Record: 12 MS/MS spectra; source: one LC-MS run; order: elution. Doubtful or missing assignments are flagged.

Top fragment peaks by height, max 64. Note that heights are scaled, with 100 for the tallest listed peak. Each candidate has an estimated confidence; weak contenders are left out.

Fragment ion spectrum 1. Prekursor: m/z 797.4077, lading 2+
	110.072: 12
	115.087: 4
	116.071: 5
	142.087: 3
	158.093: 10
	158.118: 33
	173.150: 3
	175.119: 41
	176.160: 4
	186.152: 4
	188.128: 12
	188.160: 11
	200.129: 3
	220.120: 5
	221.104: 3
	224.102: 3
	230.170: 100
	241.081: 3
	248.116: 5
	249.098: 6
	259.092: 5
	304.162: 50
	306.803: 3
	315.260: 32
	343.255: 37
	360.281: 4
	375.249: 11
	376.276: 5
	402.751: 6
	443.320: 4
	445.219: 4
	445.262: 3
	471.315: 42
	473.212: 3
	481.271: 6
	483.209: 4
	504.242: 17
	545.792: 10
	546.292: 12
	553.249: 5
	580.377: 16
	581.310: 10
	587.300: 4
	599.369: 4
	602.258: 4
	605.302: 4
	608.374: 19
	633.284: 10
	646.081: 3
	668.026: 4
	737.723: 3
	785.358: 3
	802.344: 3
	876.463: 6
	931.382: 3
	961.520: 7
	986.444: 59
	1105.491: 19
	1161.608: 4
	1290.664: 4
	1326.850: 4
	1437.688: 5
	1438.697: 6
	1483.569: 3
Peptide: (+229.16)-IQHE(-18.01)LEEAEER
ID confidence: 30%
Close rivals: (+229.16)-LQHE(-18.01)LEEAEER 30%; (+229.16)-IQHELE(-18.01)EAEER 30%
Peak annotations for the leading candidate:
110.072 imm. H
158.093 y1-NH3
175.119 y1
221.104 internal HE(-18.01)-CO
230.170 cleaved tag
241.081 internal EE-H2O
249.098 internal HE(-18.01)
259.092 internal EE
304.162 y2
315.260 a1
343.255 b1
443.320 a2
471.315 b2
481.271 b6(2+)
483.209 internal E(-18.01)LEE
504.242 y4
545.792 b7(2+)
546.292 b7(2+) M+1
553.249 y9-H2O(2+)
580.377 a3
581.310 b8(2+)
608.374 b3
633.284 y5
986.444 y8
1105.491 y9-H2O
1161.608 b8
1290.664 b9

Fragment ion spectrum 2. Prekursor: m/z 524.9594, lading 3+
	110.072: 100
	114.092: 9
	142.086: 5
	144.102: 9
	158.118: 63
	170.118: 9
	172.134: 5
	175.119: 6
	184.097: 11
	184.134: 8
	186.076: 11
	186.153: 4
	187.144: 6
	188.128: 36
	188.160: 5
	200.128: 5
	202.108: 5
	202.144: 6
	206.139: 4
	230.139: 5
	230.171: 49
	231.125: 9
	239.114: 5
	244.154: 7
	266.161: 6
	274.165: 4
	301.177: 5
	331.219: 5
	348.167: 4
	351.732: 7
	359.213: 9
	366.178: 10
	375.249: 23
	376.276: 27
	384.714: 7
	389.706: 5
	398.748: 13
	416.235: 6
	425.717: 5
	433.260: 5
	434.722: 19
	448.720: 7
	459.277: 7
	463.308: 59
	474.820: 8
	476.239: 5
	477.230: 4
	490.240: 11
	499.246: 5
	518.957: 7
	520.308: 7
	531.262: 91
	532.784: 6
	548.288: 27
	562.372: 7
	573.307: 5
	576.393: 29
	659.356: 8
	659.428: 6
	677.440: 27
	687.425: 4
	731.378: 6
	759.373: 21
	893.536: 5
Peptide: (+229.16)-EGDK(+100.02)HTLSK(+229.16)
ID confidence: 90%
Close rivals: none in contention
Intensity explained: 55%; Organism: Mus musculus
Peak annotations:
110.072 imm. H
230.171 cleaved tag
239.114 internal HT
331.219 a1
359.213 b1
366.178 internal K(+100.02)H
376.276 y1
398.748 y5-H2O(2+)
416.235 b2
448.720 b5(2+)
463.308 y2
490.240 b6-H2O(2+)
499.246 b6(2+)
518.957 p-H2O(3+)
531.262 b3
576.393 y3
659.428 y4-H2O
677.440 y4
731.378 a4
759.373 b4

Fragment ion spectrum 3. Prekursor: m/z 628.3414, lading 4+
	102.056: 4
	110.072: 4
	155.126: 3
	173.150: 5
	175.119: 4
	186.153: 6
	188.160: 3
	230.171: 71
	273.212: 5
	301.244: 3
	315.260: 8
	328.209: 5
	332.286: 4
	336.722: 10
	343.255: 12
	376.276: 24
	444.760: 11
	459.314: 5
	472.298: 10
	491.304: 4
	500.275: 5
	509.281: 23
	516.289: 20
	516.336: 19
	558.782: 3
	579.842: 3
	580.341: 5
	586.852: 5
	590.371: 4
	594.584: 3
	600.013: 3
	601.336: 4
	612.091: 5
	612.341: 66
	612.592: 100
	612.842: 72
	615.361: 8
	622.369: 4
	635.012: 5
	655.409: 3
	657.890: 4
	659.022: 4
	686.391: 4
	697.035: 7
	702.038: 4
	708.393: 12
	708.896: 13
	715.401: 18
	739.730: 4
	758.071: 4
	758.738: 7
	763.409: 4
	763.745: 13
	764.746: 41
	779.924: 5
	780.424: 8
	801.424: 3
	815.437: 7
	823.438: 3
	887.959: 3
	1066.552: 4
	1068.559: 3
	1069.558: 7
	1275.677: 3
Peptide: (+229.16)-LEE(+14.02)AEK(+229.16)AADESERGM(+15.99)K(+229.16)
ID confidence: 85%
Close rivals: something unlisted 15%
Intensity explained: 62%
Peak annotations:
102.056 imm. E
230.171 cleaved tag
315.260 a1
343.255 b1
376.276 y1
459.314 y2-CH4SO
472.298 b2
516.336 y3-CH4SO
586.852 b6(2+)
612.341 p-CH4SO(4+)
612.592 p-CH4SO(4+) M+1
612.842 p-CH4SO(4+) M+2
615.361 b3
622.369 b7(2+)
657.890 b8(2+)
686.391 b4
715.401 b9(2+)
779.924 b10(2+)
780.424 b10(2+) M+1
815.437 b5
823.438 b11(2+)
887.959 b12(2+)

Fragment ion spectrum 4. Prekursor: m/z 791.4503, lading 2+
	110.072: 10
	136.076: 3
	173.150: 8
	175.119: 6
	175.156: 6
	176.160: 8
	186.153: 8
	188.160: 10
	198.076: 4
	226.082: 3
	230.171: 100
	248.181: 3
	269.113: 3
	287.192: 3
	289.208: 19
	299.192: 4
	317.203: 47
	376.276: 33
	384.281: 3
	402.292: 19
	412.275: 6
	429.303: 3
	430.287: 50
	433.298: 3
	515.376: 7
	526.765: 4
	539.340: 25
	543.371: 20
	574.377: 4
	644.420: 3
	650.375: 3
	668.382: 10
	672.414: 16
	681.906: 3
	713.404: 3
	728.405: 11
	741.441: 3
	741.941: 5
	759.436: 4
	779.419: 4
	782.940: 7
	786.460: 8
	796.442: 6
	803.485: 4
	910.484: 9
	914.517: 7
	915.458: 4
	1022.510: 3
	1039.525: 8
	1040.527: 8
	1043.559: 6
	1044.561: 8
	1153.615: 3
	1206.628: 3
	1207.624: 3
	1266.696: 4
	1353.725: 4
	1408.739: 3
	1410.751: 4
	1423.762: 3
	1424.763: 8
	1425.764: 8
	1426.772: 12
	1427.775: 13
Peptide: (+229.16)-SLIENQEYK(+229.16)
ID confidence: 99%
Close rivals: none in contention
Intensity explained: 68%; Organism: Mus musculus; Specificity: one end was not made by the enzyme
Peak annotations:
136.076 imm. Y
230.171 cleaved tag
289.208 a1
317.203 b1
376.276 y1
402.292 a2
412.275 b2-H2O
430.287 b2
515.376 a3
539.340 y2
543.371 b3
644.420 a4
650.375 y3-H2O
668.382 y3
672.414 b4
779.419 y4-NH3
782.940 p-NH3(2+)
786.460 b5
796.442 y4
910.484 y5
914.517 b6
1022.510 y6-NH3
1039.525 y6
1040.527 y6 M+1
1043.559 b7
1206.628 b8
1207.624 b8 M+1

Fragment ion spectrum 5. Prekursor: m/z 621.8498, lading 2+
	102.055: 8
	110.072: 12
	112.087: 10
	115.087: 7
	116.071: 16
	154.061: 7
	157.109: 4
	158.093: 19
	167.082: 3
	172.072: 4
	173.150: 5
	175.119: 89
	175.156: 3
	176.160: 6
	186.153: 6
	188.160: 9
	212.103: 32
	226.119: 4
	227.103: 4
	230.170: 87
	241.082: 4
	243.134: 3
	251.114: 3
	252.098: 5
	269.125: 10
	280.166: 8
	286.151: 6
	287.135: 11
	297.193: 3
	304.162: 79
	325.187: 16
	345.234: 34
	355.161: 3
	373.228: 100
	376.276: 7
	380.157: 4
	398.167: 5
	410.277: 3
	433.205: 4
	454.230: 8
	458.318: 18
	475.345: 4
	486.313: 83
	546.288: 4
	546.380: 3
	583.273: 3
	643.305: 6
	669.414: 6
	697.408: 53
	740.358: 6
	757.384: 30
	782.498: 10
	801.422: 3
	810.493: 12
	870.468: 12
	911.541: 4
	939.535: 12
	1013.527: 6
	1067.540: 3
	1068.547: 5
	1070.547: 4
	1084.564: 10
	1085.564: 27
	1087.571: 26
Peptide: (+229.16)-E(+14.02)LPNIEER
ID confidence: 90%
Close rivals: none in contention
Intensity explained: 77%; Organism: Mus musculus
Peak annotations:
102.055 imm. E
112.087 imm. R-NH3
157.109 y1-H2O
158.093 y1-NH3
175.119 y1
212.103 internal PN
230.170 cleaved tag
243.134 internal IE
286.151 y2-H2O
287.135 y2-NH3
304.162 y2
325.187 internal LPN
345.234 a1
373.228 b1
433.205 y3
454.230 internal PNIE
458.318 a2
486.313 b2
546.288 y4
583.273 internal PNIEE
643.305 y5-NH3
669.414 a4
697.408 b4
740.358 y6-NH3
757.384 y6
782.498 a5
810.493 b5
870.468 y7
911.541 a6
939.535 b6

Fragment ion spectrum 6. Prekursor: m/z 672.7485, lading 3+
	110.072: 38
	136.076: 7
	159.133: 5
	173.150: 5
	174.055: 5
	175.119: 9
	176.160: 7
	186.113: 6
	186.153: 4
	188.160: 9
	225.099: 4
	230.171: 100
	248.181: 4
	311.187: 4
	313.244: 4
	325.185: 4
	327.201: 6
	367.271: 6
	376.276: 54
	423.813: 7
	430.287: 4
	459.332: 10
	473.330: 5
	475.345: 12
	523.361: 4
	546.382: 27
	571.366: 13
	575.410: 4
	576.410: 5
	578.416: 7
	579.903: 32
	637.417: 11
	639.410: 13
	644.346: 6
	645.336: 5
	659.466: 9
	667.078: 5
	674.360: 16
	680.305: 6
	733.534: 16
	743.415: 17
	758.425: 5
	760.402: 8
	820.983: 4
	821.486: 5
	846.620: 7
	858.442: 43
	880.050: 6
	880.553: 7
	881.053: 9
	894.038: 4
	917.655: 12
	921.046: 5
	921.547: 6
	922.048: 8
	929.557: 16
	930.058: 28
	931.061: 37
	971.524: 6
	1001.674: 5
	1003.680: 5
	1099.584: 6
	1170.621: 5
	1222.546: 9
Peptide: (+229.16)-LK(+100.02)GDDLQAIK(+229.16)K(+229.16)
ID confidence: 90%
Close rivals: none in contention
Intensity explained: 48%; Organism: Mus musculus
Peak annotations:
230.171 cleaved tag
367.271 y2(2+)
376.276 y1
423.813 y3(2+)
459.332 y4(2+)
523.361 y5(2+)
571.366 b2
579.903 y6(2+)
637.417 y7(2+)
667.078 p-NH3(3+)
733.534 y2
743.415 b4
820.983 b10(2+)
821.486 b10(2+) M+1
846.620 y3
858.442 b5
917.655 y4
971.524 b6
1099.584 b7
1170.621 b8

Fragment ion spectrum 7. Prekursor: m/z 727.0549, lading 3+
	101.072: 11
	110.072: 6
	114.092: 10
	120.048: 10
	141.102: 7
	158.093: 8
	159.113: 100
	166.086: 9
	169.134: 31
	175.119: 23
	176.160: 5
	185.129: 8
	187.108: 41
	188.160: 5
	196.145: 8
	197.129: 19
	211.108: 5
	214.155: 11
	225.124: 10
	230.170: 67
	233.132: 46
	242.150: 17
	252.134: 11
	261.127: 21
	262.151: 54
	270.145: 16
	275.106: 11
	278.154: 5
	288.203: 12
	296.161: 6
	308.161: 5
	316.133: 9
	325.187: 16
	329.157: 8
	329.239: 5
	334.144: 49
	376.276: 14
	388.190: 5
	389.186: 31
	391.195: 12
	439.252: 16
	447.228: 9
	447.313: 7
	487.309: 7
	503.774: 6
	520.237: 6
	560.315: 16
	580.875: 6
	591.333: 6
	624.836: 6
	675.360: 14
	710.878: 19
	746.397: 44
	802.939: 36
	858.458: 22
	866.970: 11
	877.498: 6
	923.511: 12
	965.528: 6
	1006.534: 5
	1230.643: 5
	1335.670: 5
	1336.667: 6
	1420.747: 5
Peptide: SVM(+15.99)LQIAATELEK(+229.16)EESR
ID confidence: 99%
Close rivals: none in contention
Intensity explained: 75%; Organism: Mus musculus
Peak annotations:
101.072 imm. Q
158.093 y1-NH3
159.113 a2
175.119 y1
185.129 internal IA
187.108 b2
214.155 internal LQ-CO
230.170 cleaved tag
233.132 internal M(+15.99)L-CO
242.150 internal LQ
261.127 internal M(+15.99)L
262.151 y2
270.145 b3-CH4SO
316.133 b3-H2O
334.144 b3
389.186 internal M(+15.99)LQ
391.195 y3
439.252 y5(2+)
447.228 b4
487.309 internal EK(+229.16)
503.774 y6(2+)
520.237 y4
560.315 y7(2+)
624.836 y8(2+)
675.360 y9(2+)
710.878 y10(2+)
746.397 y11(2+)
802.939 y12(2+)
858.458 y13-NH3(2+)
866.970 y13(2+)
877.498 y5
923.511 y14(2+)
1006.534 y6
1230.643 y8-H2O
1420.747 y10

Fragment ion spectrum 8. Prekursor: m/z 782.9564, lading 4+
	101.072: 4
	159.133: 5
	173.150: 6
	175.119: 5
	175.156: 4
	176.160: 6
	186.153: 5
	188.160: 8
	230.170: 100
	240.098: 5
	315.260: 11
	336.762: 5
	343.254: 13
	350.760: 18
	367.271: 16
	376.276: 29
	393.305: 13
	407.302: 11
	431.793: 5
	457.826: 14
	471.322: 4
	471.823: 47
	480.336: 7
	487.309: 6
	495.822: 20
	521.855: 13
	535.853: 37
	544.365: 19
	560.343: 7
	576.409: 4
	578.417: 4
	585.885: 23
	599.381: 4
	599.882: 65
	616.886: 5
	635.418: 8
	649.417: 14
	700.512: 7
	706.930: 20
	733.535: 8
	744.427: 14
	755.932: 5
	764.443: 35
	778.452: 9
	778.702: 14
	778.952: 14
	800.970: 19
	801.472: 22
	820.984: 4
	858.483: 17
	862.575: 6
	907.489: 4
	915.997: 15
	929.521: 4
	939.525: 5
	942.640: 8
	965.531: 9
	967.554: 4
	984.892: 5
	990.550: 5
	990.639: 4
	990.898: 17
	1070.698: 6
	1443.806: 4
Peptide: no peptide assigned

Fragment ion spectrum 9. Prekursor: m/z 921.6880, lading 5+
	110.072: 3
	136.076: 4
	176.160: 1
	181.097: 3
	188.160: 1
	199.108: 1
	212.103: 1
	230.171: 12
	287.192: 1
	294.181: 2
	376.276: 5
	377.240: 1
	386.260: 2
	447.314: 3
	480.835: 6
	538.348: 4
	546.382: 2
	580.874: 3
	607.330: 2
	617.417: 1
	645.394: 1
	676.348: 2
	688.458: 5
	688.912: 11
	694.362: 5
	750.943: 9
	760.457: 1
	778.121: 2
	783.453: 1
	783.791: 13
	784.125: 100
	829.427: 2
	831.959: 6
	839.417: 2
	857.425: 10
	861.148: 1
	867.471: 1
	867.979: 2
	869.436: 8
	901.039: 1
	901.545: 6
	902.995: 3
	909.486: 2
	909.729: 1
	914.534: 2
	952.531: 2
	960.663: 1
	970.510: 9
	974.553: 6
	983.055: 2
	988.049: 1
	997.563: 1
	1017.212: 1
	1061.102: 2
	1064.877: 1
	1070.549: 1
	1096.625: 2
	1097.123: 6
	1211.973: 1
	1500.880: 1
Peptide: (+229.16)-FTESYIPTIIC(+57.02)SHEDK(+229.16)DDLGANHPNVDDINK(+229.16)K(+229.16) via the M+2 peak
ID confidence: 80%
Close rivals: (+229.16)-FTESYIPTIIC(+57.02)SHEDK(+229.16)DDLGAN(+0.98)HPNVDDINK(+229.16)K(+229.16) via the M+1 peak 5%
The 1 Da shift has two readings: isotope or deamidation.
Organism: Mus musculus
Peak annotations for the leading candidate:
110.072 imm. H
136.076 imm. Y
230.171 cleaved tag
376.276 y1
377.240 b1
480.835 y4(2+)
538.348 y5(2+)
607.330 b3
645.394 y7(2+)
676.348 b4-H2O
694.362 b4
750.943 y9(2+)
829.427 a5
839.417 b5-H2O
857.425 b5
867.979 y11-NH3(2+)
960.663 y4
970.510 b6
1500.880 y9

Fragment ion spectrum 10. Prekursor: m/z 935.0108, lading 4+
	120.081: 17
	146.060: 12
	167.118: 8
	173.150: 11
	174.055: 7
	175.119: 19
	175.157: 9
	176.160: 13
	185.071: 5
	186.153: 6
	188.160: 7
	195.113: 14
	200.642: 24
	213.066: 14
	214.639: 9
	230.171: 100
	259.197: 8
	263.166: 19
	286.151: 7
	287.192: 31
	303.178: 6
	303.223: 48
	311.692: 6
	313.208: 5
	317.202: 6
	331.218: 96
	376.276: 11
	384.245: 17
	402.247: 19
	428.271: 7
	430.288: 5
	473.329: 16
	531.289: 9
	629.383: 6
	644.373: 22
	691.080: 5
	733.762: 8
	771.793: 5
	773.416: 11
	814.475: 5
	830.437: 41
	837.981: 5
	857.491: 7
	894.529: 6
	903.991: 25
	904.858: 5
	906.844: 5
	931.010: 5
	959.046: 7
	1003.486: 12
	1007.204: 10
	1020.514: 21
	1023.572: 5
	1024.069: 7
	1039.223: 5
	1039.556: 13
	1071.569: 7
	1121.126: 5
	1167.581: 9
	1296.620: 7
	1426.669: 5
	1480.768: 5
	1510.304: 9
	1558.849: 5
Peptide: (+229.16)-TPPPPPPK(+229.16)K(+229.16)EEAGGAGLEEFW(+3.99)GELEVQR
ID confidence: 90%
Close rivals: none in contention
Intensity explained: 60%; Organism: Mus musculus
Peak annotations:
120.081 imm. F
167.118 internal PP-CO
175.119 y1
195.113 internal PP
230.171 cleaved tag
286.151 y2-NH3
303.178 y2
303.223 a1
331.218 b1
402.247 y3
428.271 b2
531.289 y4
629.383 b11(3+)
644.373 y5
691.080 b14(3+)
733.762 b16(3+)
773.416 y6
814.475 b18(3+)
830.437 y7
857.491 b19(3+)
1003.486 y8-NH3
1020.514 y8
1039.223 y24(3+)
1039.556 y24(3+) M+1
1071.569 y25(3+)
1167.581 y9
1296.620 y10

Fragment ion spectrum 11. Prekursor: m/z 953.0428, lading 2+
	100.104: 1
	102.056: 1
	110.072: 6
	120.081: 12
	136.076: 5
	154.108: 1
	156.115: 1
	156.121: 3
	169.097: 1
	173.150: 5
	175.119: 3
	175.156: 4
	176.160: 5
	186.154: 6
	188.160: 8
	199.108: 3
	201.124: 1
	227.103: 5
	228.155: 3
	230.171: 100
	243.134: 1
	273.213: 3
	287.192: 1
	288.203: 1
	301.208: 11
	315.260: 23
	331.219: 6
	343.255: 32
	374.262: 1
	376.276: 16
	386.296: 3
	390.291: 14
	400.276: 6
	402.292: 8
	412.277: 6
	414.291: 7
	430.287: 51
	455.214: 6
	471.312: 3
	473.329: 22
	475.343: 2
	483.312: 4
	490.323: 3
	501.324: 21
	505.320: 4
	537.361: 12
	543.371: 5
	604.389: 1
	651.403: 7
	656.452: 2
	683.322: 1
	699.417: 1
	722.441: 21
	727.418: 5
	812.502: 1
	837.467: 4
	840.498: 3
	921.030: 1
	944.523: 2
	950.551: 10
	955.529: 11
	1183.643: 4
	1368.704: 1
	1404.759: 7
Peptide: no peptide assigned

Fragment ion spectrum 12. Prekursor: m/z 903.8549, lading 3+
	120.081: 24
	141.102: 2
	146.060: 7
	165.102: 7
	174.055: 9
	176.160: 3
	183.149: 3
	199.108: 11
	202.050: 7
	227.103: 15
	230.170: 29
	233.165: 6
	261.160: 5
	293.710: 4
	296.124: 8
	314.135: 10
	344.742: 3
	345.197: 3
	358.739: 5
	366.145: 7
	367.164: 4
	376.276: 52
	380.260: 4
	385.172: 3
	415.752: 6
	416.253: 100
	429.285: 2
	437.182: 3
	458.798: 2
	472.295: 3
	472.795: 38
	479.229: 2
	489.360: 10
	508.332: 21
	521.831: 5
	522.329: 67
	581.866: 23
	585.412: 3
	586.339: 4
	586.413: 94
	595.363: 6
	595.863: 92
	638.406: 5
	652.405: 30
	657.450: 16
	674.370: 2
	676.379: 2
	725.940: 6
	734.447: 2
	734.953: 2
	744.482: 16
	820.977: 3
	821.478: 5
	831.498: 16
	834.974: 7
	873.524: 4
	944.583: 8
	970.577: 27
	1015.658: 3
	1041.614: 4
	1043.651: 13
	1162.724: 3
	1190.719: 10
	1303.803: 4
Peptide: (+229.16)-K(+229.16)EDLVFIFW(+31.99)APESAPLK(+229.16)
ID confidence: 90%
Close rivals: none in contention
Intensity explained: 83%; Organism: Mus musculus
Peak annotations:
120.081 imm. F
199.108 internal PE-CO
227.103 internal PE
230.170 cleaved tag
233.165 internal FI-CO
261.160 internal FI
293.710 y3(2+)
296.124 internal PES-H2O
314.135 internal PES
358.739 b2(2+)
366.145 internal FW(+31.99)
376.276 y1
385.172 internal APES
416.253 b3(2+)
437.182 internal FW(+31.99)A
472.795 b4(2+)
479.229 internal IFW(+31.99)
489.360 y2
522.329 b5(2+)
586.413 y3
595.863 b6(2+)
652.405 b7(2+)
657.450 y4
725.940 b8(2+)
744.482 y5
831.498 b3
834.974 b9(2+)
873.524 y6
944.583 b4
970.577 y7
1015.658 a5
1041.614 y8
1043.651 b5
1162.724 a6
1190.719 b6
1303.803 b7

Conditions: Source species: Mus musculus. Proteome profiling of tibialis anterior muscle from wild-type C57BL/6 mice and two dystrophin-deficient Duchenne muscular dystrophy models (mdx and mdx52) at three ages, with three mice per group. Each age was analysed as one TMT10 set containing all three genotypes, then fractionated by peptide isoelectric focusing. Recorded for this sample: strain: C57BL/6 background; material: tibialis anterior muscle; health: mixed: healthy and Duchenne muscular dystrophy models; time: 16 weeks of age; multiplexed genotypes: wild type, mdx, mdx52 (3 mice each); fraction: IEF fraction 55. The proteins were cleaved with trypsin. The instrument in this experiment was Q Exactive; ions were fragmented by HCD.